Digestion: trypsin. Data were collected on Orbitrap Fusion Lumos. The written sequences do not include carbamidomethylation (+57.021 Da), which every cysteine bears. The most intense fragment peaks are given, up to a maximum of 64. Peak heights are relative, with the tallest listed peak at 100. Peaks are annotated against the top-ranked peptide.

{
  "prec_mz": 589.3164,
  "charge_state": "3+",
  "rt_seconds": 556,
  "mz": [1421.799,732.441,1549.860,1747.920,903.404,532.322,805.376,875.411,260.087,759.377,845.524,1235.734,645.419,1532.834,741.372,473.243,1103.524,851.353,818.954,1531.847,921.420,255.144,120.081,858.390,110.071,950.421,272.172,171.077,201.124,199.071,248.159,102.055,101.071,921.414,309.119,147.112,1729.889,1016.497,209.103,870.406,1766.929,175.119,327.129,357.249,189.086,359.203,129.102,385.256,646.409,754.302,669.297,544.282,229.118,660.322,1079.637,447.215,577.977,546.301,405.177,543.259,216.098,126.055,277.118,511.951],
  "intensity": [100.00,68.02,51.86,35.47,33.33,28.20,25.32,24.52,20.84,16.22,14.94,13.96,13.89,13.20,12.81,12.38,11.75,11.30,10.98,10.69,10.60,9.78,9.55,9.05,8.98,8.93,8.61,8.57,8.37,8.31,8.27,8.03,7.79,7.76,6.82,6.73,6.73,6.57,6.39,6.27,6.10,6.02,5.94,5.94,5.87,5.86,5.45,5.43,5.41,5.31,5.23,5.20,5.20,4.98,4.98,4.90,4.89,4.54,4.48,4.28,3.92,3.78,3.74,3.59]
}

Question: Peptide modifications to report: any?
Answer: None to report.

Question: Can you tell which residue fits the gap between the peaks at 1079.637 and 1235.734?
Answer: For a gap of 156.097, the match is arginine (R), with residue mass 156.101.

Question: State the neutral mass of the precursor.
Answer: Result 1764.927 Da; calc: (m/z − 1.00728) × 3.

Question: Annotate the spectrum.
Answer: y12 (1421.799); y6 (732.441); y13 (1549.860); b8-H2O (903.404); y4 (532.322); y7 (845.524); y10 (1235.734); y13-NH3 (1532.834); b10-H2O (1103.524); y14++ (818.954); y13-H2O (1531.847); b8 (921.420); y2-NH3 (255.144); imm. F (120.081); imm. H (110.071); y2 (272.172); int LS (201.124); b2-H2O (199.071); a1 (102.055); imm. Q (101.071); b9-H2O (1016.497); y1 (175.119); b3-H2O (327.129); a2 (189.086); y3 (385.256); b6-H2O (669.297); y9 (1079.637); y14+++ (546.301); int SQ (216.098)

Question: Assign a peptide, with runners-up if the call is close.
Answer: ESQGERPHLSLFIPR
How sure: secure